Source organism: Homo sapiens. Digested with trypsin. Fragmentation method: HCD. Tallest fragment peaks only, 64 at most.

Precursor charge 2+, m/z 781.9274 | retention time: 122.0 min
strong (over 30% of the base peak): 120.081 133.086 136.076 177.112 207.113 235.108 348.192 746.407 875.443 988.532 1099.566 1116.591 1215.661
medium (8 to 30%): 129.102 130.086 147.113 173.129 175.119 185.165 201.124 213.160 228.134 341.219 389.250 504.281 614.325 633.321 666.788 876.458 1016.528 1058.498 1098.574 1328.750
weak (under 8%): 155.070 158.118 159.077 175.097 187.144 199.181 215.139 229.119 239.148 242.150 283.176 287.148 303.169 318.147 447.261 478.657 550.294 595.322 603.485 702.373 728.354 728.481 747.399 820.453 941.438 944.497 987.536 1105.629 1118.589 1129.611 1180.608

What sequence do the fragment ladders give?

The precursor's neutral mass is 1561.840 Da, given m/z 781.9274 and charge 2+.

Stepping through the y ions from the C-terminus, beginning from water plus a proton (19.018):
y1 175.119: +156.101 = R
y3 389.250: +214.131 = possibly L/I + T (order not shown)
y4 504.281: +115.031 = D
y5 633.321: +129.040 = E
y6 746.407: +113.086 = L/I
y7 875.443: +129.036 = possibly E
y8 988.532: +113.089 = L/I
y9 1116.591: +128.059 = Q
y10 1215.661: +99.070 = V
y11 1328.750: +113.089 = L/I
What is left from the last y ion to MH+: 234.10 = possibly A + Y, or F + S, or H + P (order not shown)

The b ladder begins at 1.007 (a proton) and is read from the N-terminus:
b2 235.108: +234.101 = possibly A + Y, or F + S, or H + P (order not shown)
b3 348.192: +113.084 = L/I
b4 447.261: +99.069 = V

These steps get as far as {234.101}LVQL{129.036}LED{214.131}R, leaving the gaps open. Leu and Ile weigh the same, so both are written L.

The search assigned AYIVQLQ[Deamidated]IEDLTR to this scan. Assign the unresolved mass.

AY accounts for the 234.101 gap (calc. 234.100).
Q[Deamidated] accounts for the 129.036 gap (calc. 129.043).
LT accounts for the 214.131 gap (calc. 214.132).
Peptide mass: 1561.835 Da (calculated).

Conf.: almost certain
Ions assigned: y1 +R at 175.119 | y3 +LT at 389.250 | y4 +D at 504.281 | y5 +E at 633.321 | y6 +I at 746.407 | y7 +Q[Deamidated] at 875.443 | y8 +L at 988.532 | y9 +Q at 1116.591 | y10 +V at 1215.661 | y11 +I at 1328.750 | b2 +AY at 235.108 | b3 +I at 348.192 | b4 +V at 447.261 | y9-H2O at 1098.574 | y9-NH3 at 1099.566 | a2 at 207.113 | internal IV-CO at 185.165 | internal LT-CO at 187.144 | internal DL-CO at 201.124 | internal IV at 213.160 | internal LT at 215.139 | internal VQ at 228.134 | internal DL at 229.119 | internal QL at 242.150 | internal IVQ at 341.219 | imm. Y at 136.076